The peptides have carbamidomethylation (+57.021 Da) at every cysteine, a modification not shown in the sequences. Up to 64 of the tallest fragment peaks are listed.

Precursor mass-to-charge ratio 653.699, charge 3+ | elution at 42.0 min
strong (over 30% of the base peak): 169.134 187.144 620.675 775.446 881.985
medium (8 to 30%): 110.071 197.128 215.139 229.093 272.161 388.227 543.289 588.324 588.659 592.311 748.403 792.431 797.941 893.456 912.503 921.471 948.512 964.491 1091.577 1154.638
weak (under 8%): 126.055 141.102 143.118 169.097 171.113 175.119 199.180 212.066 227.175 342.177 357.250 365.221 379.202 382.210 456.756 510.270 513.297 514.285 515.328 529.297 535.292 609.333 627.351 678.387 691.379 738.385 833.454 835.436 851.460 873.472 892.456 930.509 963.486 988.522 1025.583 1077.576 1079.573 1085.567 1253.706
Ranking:
  VPPAVNQVELHPYLVQR [confident, 99%]
PTMs: none
Elemental formula: C90H143N25O24
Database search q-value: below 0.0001
Order taken from the database: L14-Q16
Explained peaks: 620.675 -> y16^3, 881.985 -> y15^2, 775.446 -> y6, 169.134 -> a2, 197.128 -> b2, 588.659 -> y15^3 iso1, 110.071 -> immonium H, 588.324 -> y15^3, 912.503 -> y7, 748.403 -> y12^2, 1154.638 -> y9, 388.227 -> y6^2, 797.941 -> y13^2, 833.454 -> y14^2, 1025.583 -> y8, 691.379 -> y11^2, 873.472 -> y15-17^2, 169.097 -> internal PA, 143.118 -> internal AV-28, 930.509 -> y16^2, 1253.706 -> y10, 175.119 -> y1, 678.387 -> y5, 513.297 -> y8^2, 171.113 -> internal AV, 510.270 -> internal PAVNQ, 515.328 -> y4, 609.333 -> internal PAVNQV, 627.351 -> y10^2, 456.756 -> y7^2, 382.210 -> internal PAVN, 365.221 -> b4, 141.102 -> internal PA-28
Likely interfering peptide: NNLAGAEELFAR/2 at m/z 652.83, with 229.093 -> b2, 342.177 -> b3, 835.436 -> y7, 892.456 -> y8, 963.486 -> y9

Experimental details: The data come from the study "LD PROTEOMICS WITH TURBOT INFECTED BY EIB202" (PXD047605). The sample originates from Scophthalmus maximus. Recorded for this sample: material: liver lipid droplets; time: 48 hours post-injection; treatment: PBS injection (control). The digest was prepared with trypsin. Instrument: Q Exactive HF (fragmentation by HCD).